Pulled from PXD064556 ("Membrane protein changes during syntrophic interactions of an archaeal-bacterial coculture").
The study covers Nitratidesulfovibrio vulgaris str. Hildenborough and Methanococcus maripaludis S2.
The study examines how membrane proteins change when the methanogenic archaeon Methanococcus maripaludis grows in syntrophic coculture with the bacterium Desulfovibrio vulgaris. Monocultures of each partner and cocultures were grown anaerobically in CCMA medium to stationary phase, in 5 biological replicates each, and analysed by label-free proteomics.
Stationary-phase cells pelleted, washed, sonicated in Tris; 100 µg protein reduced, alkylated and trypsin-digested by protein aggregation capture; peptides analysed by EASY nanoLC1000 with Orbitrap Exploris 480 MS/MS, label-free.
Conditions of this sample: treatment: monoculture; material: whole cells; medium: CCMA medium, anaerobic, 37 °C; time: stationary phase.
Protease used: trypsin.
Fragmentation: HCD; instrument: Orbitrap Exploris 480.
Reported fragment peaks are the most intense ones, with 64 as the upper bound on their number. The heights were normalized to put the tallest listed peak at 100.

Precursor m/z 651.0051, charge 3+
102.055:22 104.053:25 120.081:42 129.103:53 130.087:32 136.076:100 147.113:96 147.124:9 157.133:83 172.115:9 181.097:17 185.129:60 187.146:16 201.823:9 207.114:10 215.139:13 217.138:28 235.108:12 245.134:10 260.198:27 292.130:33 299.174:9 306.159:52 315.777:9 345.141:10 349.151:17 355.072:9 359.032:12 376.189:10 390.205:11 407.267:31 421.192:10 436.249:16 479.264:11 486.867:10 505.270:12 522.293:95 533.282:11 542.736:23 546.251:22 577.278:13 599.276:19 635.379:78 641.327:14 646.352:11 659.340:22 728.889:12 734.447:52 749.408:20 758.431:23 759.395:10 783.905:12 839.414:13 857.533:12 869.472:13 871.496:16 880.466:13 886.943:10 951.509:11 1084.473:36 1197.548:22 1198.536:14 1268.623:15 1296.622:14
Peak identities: 147.113 y1, 390.205 y3, 749.408 y6, 880.466 y7, 951.509 y8, 1296.622 y11, 245.134 b2, 129.103 y1-H2O, 130.087 y1-NH3, 217.138 a2, 102.055 imm E, 104.053 imm M, 120.081 imm F
Likeliest peptide: MIPVTISEEAMVFINEK
Confidence: 90%
Mods: none
Calculated monoisotopic mass: 1949.9842 Da
Share of listed intensity explained: 24%
Cleavages seen: 7 of 16
Organism: Methanococcus maripaludis
Measured neutral mass: 1949.993 Da
Residues the ladder does not order: M1-I2, P3-I6, S7-E9, V12-I14, N15-E16